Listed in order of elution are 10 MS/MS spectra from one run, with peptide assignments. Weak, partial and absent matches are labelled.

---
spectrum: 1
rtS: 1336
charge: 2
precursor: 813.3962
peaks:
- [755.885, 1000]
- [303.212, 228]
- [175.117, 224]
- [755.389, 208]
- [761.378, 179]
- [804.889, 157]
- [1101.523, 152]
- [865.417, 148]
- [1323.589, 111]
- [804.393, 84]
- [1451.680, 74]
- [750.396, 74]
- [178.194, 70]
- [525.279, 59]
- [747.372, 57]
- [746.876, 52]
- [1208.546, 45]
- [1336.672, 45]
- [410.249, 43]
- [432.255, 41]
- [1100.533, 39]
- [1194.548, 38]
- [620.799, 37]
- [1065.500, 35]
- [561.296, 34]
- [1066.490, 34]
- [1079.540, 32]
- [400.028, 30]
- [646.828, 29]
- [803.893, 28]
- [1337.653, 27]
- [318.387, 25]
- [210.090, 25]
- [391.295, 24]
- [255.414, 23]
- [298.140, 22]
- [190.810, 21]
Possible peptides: none found
Observed mass: 1624.778 Da

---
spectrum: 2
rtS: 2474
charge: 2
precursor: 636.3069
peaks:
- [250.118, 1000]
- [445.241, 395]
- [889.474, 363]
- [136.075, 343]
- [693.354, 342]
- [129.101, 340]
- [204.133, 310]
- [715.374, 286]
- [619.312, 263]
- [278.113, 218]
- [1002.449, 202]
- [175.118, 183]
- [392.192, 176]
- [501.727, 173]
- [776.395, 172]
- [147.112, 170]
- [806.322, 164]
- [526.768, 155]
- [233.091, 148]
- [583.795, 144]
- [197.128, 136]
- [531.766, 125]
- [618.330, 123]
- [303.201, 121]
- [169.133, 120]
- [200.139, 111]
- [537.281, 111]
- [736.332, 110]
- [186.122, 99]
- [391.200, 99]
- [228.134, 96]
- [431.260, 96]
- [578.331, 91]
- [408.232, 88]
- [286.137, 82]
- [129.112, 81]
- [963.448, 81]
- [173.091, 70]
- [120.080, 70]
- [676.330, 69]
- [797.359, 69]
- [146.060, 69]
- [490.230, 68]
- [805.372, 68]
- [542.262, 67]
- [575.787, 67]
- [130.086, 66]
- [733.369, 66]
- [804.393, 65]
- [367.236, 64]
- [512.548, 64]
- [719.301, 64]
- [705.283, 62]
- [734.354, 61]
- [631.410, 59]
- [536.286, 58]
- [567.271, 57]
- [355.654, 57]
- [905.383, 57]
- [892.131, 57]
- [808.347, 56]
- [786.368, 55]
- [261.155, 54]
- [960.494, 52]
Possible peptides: not identified
Observed mass: 1270.599 Da

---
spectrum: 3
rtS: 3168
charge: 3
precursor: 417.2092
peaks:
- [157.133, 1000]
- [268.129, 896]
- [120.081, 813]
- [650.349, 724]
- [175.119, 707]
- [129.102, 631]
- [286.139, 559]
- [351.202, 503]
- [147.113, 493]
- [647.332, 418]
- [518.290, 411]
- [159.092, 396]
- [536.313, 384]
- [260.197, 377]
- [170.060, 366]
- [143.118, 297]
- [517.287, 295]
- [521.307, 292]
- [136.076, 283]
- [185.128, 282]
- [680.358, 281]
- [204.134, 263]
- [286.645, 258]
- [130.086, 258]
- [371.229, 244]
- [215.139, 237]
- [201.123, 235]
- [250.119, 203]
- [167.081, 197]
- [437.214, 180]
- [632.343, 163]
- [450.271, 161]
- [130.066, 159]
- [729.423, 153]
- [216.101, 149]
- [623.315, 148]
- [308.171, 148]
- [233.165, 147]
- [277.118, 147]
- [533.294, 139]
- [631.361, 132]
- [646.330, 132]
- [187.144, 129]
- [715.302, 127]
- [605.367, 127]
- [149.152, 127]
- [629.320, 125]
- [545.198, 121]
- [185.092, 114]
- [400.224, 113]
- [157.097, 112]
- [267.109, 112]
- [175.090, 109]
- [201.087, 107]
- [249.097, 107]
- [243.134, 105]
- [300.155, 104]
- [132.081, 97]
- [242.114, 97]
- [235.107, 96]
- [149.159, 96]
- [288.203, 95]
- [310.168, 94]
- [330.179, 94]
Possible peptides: unknown
Observed mass: 1248.606 Da

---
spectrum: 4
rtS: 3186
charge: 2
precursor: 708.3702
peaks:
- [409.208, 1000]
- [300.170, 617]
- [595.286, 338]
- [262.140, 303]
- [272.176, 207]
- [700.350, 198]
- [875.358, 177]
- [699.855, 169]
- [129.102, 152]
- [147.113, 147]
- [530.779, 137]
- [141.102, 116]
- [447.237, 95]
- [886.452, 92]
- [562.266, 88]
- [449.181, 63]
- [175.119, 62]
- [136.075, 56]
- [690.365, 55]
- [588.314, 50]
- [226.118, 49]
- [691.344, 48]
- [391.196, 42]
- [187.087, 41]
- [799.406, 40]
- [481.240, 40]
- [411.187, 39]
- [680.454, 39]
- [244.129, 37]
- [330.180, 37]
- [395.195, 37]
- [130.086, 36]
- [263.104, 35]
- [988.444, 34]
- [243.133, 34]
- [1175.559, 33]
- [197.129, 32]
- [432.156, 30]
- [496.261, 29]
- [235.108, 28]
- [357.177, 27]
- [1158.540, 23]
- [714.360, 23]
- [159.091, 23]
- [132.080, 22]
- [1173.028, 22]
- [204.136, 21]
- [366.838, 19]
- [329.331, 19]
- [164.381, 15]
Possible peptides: none found
Observed mass: 1414.726 Da

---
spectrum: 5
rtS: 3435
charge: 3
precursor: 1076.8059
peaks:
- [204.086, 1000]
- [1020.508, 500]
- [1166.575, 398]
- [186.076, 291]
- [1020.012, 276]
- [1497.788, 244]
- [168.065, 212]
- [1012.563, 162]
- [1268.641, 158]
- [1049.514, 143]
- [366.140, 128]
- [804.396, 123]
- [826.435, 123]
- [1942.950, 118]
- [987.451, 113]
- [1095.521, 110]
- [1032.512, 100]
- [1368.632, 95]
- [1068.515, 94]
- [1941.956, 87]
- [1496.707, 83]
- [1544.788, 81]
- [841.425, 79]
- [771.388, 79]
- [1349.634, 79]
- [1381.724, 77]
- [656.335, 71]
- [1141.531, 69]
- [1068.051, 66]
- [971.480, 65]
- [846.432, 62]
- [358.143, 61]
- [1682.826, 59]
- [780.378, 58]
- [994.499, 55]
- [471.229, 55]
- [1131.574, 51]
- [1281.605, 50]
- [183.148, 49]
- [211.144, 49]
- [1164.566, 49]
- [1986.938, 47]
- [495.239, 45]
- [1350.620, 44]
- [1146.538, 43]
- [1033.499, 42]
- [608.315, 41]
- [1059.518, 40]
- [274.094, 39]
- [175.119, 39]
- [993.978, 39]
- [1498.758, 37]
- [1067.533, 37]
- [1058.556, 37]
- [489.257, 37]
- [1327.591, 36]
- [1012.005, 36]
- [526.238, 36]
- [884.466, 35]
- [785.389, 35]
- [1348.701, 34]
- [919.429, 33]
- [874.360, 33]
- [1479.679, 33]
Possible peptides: unknown
Observed mass: 3227.396 Da
A peptide near this m/z would explain some peaks: IPPYHYIHVLDQNSNVSR, 2+, precursor 1076.55. Ions: y1 175.12, b2 211.14, b5 608.32, b6 771.39, y7 804.40, b7 884.47, y8 919.43, y9 1032.51, y10 1131.57, y11 1268.64, b11 1348.70, y12 1381.72, y13 1544.79, y16 1941.96

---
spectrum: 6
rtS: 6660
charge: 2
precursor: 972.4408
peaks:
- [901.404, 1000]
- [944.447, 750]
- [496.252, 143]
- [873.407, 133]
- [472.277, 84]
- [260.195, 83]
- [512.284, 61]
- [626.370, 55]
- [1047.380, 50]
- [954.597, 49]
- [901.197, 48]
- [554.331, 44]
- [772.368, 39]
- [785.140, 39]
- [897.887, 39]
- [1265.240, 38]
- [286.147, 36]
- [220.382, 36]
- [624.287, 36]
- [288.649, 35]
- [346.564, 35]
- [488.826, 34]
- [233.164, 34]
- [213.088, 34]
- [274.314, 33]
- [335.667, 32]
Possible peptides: not identified
Observed mass: 1942.867 Da

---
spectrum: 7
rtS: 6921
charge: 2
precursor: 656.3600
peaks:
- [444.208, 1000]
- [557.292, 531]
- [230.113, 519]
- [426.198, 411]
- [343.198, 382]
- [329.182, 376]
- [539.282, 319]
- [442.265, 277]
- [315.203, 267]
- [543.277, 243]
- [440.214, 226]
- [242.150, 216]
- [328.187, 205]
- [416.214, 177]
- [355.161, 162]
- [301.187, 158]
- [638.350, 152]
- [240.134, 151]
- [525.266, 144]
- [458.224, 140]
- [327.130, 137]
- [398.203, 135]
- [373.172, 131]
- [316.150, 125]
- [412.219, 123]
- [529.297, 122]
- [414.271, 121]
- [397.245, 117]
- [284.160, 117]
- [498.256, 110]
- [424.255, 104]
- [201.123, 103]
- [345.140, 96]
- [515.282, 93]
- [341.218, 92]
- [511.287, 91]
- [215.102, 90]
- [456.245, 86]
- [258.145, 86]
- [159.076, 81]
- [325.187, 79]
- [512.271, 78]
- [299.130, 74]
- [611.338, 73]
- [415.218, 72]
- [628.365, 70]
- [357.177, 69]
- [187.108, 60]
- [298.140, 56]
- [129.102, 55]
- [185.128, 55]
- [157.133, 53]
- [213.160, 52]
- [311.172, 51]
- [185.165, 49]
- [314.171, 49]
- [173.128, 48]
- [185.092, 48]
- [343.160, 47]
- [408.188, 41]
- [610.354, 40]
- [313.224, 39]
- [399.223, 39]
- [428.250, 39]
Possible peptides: no peptide assigned
Observed mass: 1310.705 Da

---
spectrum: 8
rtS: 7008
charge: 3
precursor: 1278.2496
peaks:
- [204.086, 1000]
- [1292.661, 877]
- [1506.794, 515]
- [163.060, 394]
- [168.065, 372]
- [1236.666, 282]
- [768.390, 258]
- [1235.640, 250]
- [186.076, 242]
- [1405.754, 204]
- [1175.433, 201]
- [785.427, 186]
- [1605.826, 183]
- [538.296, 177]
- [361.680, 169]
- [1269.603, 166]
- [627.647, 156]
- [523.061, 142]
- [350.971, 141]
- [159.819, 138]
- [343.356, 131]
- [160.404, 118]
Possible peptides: no reliable match
Observed mass: 3831.727 Da

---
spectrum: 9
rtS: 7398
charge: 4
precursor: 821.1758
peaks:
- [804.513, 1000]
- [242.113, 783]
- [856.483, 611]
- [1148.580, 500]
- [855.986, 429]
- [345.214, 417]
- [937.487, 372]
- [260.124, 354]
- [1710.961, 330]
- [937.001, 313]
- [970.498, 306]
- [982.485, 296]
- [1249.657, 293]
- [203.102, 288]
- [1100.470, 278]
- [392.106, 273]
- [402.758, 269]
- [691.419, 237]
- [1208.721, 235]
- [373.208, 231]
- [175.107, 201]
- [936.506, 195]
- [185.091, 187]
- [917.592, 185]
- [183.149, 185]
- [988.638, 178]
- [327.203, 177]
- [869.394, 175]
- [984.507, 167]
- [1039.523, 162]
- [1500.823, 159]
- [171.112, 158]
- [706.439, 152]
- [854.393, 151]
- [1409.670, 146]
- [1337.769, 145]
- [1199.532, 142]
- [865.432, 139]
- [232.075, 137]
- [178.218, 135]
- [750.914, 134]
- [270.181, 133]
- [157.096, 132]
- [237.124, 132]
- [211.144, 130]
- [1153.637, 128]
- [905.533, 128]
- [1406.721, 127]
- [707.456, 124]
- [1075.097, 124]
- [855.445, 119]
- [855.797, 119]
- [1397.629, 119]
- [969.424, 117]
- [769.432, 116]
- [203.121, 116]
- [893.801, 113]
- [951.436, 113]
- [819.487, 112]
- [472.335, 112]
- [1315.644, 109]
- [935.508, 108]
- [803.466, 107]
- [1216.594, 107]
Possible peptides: not identified
Observed mass: 3280.674 Da

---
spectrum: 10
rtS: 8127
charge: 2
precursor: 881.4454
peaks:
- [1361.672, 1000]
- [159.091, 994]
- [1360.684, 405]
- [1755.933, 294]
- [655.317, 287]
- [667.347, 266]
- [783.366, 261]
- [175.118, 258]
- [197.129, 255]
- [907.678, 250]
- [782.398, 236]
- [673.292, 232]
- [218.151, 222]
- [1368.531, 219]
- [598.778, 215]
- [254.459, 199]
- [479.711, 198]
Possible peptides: unknown
Observed mass: 1760.876 Da

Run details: Sample organism: Homo sapiens. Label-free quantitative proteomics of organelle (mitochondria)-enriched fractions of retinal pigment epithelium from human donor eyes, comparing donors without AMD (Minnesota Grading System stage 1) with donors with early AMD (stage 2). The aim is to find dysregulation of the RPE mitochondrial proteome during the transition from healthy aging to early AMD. Recorded for this sample: material: retinal pigment epithelium, organelle-enriched fraction; clinical group: early AMD (Minnesota Grading System stage 2). Proteins were proteolysed with trypsin. Source instrument: Orbitrap Fusion Lumos.